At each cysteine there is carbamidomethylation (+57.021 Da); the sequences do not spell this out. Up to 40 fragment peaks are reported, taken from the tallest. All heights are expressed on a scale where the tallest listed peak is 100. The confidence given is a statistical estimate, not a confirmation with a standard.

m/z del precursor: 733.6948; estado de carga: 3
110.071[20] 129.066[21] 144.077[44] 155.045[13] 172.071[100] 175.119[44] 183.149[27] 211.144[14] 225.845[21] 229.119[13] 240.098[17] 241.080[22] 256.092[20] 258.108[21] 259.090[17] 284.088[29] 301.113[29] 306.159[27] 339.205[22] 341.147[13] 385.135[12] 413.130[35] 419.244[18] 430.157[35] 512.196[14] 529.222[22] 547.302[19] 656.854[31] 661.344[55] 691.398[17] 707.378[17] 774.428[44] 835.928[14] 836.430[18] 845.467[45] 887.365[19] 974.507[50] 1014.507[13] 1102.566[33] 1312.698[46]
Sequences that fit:
  [Carbamyl]-QEEVEQTPLQEALNQLMR (leaning, 75%)
  other (doubtful, 25%)
Observed mass: 2198.063 Da
Annotated peaks: 144.077 [a(1)], 172.071 [b(1)], 175.119 [y(1)], 183.149 [int(PL-CO)], 211.144 [int(PL)], 229.119 [int(EV)], 240.098 [int(EQ-H2O)], 241.080 [int(EE-H2O)], 258.108 [int(EQ)], 259.090 [int(EE)], 284.088 [b(2)-NH3], 301.113 [b(2)], 306.159 [y(2)], 339.205 [int(PLQ)], 413.130 [b(3)-NH3], 419.244 [y(3)], 430.157 [b(3)], 512.196 [b(4)-NH3], 529.222 [b(4)], 547.302 [y(4)], 656.854 [y(11)++], 661.344 [y(5)], 707.378 [y(12)++], 774.428 [y(6)], 835.928 [y(14)++], 836.430 [y(14)++ M+1], 845.467 [y(7)], 887.365 [b(7)], 974.507 [y(8)], 1014.507 [y(17)++], 1102.566 [y(9)], 1312.698 [y(11)]

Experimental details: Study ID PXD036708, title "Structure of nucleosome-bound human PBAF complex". The specimen is from Homo sapiens. The protein sample was treated with trypsin for digestion. The spectra come from Q Exactive, and fragmentation was by HCD.